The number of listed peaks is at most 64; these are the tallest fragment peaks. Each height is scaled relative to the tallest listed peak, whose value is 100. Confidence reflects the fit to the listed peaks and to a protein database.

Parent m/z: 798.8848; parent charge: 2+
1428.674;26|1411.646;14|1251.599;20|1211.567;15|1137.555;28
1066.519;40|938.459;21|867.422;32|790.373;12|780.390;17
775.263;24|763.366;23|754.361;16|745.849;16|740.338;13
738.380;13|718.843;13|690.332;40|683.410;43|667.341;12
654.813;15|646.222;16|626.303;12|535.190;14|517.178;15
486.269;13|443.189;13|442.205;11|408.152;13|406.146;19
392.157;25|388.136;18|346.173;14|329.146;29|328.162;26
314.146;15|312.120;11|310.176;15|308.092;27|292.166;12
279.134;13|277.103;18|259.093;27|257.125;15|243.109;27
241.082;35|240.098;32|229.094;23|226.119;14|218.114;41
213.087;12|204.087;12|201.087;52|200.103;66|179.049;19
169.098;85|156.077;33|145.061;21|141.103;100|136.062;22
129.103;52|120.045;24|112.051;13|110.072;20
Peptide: APPGSKEAEAQANQQA
Probability: 0.99
Theoretical neutral mass: 1595.7540 Da
Mass error: +0.7 ppm
Matched intensity: 54%
Bonds covered: 11 of 15
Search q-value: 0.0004
Source protein: Adapter Sh3bgrl (Sh3bgrl, Q9JJU8)
Organism: Mus musculus
Stretches of unproven order: P3-E7
Fragment ions: y2 at 218.114 | y3 at 346.173 | y14 at 1428.674 | y15²⁺ at 763.366 | b2 at 169.098 | b7 at 667.341 | b8 at 738.380 | b9 at 867.422 | b10 at 938.459 | b11 at 1066.519 | b12 at 1137.555 | b13 at 1251.599 | b13²⁺ at 626.303 | b14²⁺ at 690.332 | b15²⁺ at 754.361 | y2-H2O at 200.103 | y2-NH3 at 201.087 | y3-H2O at 328.162 | y3-NH3 at 329.146 | y4-H2O at 442.205 | y4-NH3 at 443.189 | y14-NH3 at 1411.646 | b15-NH3²⁺ at 745.849 | a2 at 141.103 | prec-NH3²⁺ at 790.373 | internal GS at 145.061 | internal NQ at 243.109 | internal QQ at 257.125 | internal QAN at 314.146

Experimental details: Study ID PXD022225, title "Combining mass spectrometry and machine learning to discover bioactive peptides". Sample source (organism): Mus musculus. Measurement was carried out with no protease digestion. Fragmented using HCD.